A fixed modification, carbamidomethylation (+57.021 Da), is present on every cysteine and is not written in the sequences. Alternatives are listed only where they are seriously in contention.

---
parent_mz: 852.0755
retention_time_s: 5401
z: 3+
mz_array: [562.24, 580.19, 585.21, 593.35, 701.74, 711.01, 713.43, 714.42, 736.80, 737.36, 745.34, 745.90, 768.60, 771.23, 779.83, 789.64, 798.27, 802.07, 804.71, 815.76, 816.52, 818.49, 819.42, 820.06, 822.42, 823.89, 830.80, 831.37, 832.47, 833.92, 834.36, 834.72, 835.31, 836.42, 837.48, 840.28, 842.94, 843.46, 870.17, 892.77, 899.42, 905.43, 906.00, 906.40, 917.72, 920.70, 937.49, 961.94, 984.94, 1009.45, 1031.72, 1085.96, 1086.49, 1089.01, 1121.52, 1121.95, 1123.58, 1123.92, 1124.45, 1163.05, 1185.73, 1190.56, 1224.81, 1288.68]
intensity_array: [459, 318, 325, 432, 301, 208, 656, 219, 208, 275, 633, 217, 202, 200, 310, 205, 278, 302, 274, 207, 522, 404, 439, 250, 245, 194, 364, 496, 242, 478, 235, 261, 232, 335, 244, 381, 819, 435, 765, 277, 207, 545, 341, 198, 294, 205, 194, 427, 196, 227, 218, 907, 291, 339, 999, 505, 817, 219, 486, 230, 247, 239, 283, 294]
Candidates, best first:
#1 AAGLATM[Oxidation]IATM[Oxidation]RPDIDNVDEYVR: 0.99
Modifications: oxidation on M7 and oxidation on M11 | Formula: C107H176N30O38S2 | Theoretical neutral mass: 2553.2203 Da | Precursor mass error: -6.1 ppm | Explained intensity: 30% | Bonds covered: 11 of 22 | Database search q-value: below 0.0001 | Organism: Prymnesium parvum | Order taken from the database: A1-L4, T6-M7, R12-I15, N17-V18, D19-V22
Annotation: y19++ 1121.52; y18++ 1085.96; y14++ 870.17; b8 745.34; y15++ 905.43; b9 816.52; b16++ 831.37; y13++ 819.42; y16++ 961.94; b22++ 1190.56; y8 1009.45; y12++ 745.90; b10-H2O 899.42; b18++ 937.49

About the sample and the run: Organism of origin: Prymnesium parvum. Proteolysis: trypsin. MS instrument: Orbitrap Fusion | fragmentation: CID. Fragment masses are of low resolution, good to about 0.5 m/z.